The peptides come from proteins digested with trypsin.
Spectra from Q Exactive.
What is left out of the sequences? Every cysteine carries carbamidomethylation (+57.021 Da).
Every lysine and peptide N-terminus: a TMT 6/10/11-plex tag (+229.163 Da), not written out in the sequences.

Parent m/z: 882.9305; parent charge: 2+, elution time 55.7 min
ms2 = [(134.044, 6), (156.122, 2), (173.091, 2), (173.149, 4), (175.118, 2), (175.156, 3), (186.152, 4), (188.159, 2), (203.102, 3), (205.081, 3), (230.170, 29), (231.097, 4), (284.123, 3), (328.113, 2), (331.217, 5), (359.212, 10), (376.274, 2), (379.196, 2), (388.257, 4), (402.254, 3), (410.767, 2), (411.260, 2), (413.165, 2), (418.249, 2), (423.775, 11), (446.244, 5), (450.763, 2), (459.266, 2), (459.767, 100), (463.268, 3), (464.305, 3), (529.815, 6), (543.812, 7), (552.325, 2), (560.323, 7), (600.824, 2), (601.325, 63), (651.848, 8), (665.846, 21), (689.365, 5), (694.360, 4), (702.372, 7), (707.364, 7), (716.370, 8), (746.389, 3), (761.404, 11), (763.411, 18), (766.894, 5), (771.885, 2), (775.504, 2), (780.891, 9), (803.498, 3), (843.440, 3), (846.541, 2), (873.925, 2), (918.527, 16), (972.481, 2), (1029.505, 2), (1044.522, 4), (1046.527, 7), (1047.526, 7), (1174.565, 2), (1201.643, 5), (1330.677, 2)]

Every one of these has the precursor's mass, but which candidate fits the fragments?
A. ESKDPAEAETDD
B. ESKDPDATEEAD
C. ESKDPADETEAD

C, that is, ESKDPADETEAD. The b and y ions that match come to 6 for A, 11 for B and 13 for C.

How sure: 99%
Peak identities: y1 134.044 | y2 205.081 | cleaved tag 230.170 | int. DPA 284.123 | a1 331.217 | b1 359.212 | int. PADE 413.165 | a2 418.249 | b2 446.244 | b6(2+) 543.812 | int. SKD 560.323 | b7(2+) 601.325 | b8(2+) 665.846 | b9-18(2+) 707.364 | b9(2+) 716.370 | b10-18(2+) 771.885 | a3 775.504 | b10(2+) 780.891 | b3 803.498 | parent-18(2+) 873.925 | b4 918.527 | b7 1201.643 | b8 1330.677